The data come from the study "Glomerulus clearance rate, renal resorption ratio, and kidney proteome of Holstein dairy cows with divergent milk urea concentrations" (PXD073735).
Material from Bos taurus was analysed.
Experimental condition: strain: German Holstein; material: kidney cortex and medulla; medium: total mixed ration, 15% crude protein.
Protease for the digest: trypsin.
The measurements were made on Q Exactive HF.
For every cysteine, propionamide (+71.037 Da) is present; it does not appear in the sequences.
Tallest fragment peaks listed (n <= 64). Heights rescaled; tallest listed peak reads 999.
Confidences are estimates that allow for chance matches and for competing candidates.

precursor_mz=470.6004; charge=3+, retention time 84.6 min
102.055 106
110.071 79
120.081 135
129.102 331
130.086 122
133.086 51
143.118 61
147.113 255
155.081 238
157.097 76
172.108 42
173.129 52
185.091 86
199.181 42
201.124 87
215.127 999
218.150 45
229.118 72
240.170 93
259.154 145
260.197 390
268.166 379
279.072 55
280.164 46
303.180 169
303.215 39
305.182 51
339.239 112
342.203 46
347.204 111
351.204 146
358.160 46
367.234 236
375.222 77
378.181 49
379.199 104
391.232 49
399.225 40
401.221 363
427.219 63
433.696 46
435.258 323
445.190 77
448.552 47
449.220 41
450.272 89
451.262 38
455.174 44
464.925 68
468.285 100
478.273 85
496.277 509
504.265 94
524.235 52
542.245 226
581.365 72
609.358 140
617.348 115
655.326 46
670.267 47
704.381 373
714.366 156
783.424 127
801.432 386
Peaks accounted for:
147.11  y1+
260.20  y2+
375.22  y3+
504.27  y4+
617.35  y5+
704.38  y6+
801.43  y7+
401.22  y7++
155.08  b2+
268.17  b3+
367.23  b4+
496.28  b5+
609.36  b6+
129.10  y1-H2O+
130.09  y1-NH3+
783.42  y7-H2O+
240.17  a3+
339.24  a4+
468.29  a5+
581.37  a6+
464.93  precursor-NH3+++
157.10  internal-PS-CO
173.13  internal-SL-CO
185.09  internal-PS
201.12  internal-SL
229.12  internal-VE
342.20  internal-IVE
358.16  internal-LED
399.23  internal-GIVE
427.22  internal-ELPS
445.19  internal-SLED
542.25  internal-PSLED
655.33  internal-PSLEDL
102.06  immonium E
Top hit: PGIVELPSLEDLK
P(correct): 99%
PTMs: none
Mass error: -1.4 ppm
Explained intensity: 62%
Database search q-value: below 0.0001
Protein match: NADH dehydrogenase [ubiquinone] 1 alpha subcomplex subunit 8 (NDUFA8, P42029)
Organism: Bos taurus
Observed mass: 1408.779 Da
Stretches of unproven order: P1-G2